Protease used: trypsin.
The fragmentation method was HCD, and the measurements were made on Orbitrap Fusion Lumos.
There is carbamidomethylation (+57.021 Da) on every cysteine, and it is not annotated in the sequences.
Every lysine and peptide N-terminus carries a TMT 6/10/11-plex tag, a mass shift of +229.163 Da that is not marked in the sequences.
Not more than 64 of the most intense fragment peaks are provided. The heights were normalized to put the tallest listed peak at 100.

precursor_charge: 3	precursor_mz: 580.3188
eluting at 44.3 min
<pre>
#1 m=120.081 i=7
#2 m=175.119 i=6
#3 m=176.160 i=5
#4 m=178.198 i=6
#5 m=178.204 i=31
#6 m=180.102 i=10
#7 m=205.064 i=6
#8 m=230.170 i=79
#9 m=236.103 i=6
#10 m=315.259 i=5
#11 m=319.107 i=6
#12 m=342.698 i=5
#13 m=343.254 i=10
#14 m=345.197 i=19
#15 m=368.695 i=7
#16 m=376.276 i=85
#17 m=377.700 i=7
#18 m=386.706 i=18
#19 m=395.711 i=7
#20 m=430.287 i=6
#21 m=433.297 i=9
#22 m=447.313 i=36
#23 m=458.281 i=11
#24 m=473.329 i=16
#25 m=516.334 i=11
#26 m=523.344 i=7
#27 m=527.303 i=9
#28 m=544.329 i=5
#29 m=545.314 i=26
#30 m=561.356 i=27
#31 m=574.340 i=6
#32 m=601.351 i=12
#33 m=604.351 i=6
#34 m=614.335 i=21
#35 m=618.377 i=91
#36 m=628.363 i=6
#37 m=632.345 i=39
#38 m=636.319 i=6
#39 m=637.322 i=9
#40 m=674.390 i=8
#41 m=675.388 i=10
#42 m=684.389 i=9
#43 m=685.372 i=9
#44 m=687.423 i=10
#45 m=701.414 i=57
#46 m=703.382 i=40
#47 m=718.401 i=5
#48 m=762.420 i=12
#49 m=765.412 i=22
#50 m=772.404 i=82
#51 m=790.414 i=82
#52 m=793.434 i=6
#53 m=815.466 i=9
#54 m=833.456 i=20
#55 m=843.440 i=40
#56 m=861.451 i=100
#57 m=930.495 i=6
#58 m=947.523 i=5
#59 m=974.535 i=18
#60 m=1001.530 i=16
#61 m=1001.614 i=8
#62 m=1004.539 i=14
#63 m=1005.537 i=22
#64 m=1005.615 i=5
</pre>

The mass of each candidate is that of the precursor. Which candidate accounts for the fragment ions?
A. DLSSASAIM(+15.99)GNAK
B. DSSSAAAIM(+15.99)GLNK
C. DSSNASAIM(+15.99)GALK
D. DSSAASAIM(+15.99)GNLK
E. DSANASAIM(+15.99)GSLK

Best fit: A

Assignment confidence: almost certain, 99%
Fragment assignments: y1 (376.276) | y2 (447.313) | y3 (561.356) | y4 (618.377) | y5 (765.412) | b1 (345.197) | b2 (458.281) | b3 (545.314) | b4 (632.345) | b5 (703.382) | b6 (790.414) | b7 (861.451) | b8 (974.535) | y3-NH3 (544.329) | y4-NH3 (601.351) | y5-CH4SO (701.414) | b3-H2O (527.303) | b4-H2O (614.335) | b5-H2O (685.372) | b6-H2O (772.404) | b7-H2O (843.440) | a2 (430.287) | a4 (604.351) | a5 (675.388) | a6 (762.420) | a7 (833.456) | internal M(+15.99)G (205.064) | internal M(+15.99)GN (319.107) | cleaved tag (230.170)